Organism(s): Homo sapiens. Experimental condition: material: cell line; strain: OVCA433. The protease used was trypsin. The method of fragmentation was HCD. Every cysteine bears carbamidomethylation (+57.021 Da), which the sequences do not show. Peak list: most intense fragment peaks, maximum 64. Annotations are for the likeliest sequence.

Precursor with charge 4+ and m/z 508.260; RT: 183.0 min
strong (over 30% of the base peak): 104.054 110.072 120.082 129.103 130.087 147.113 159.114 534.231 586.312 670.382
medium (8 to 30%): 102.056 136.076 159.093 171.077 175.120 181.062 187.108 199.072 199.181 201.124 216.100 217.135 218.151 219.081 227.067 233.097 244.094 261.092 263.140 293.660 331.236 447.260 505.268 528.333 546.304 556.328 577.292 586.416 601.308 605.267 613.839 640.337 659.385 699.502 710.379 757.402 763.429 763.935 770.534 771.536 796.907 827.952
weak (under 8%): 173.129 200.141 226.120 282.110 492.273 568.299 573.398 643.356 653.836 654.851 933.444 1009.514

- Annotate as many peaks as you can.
  - 102.056: a1
- 104.054: imm. M
- 110.072: imm. H
- 129.103: y1-H2O
- 130.087: y1-NH3
- 147.113: y1
- 200.141: y2-H2O
- 201.124: y2-NH3
- 218.151: y2
- 227.067: b2-H2O
- 331.236: y3
- 447.260: y11+++
- 492.273: y8++
- 556.328: y9++
- 613.839: y10++
- 670.382: y11++
- 763.429: y13++
- 763.935: y13++ isotope
- 827.952: y14++
- 933.444: b16-H2O++

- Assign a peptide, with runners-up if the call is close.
  - EDMESVLDKMRDHLIAK (0.99)

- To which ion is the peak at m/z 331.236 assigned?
  Assignment for m/z 331.236: y3, i.e. the last 3 residues (IAK), charge 1+.

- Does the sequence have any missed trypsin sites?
  Cleavage did not occur after K9 and R11; the total is 2.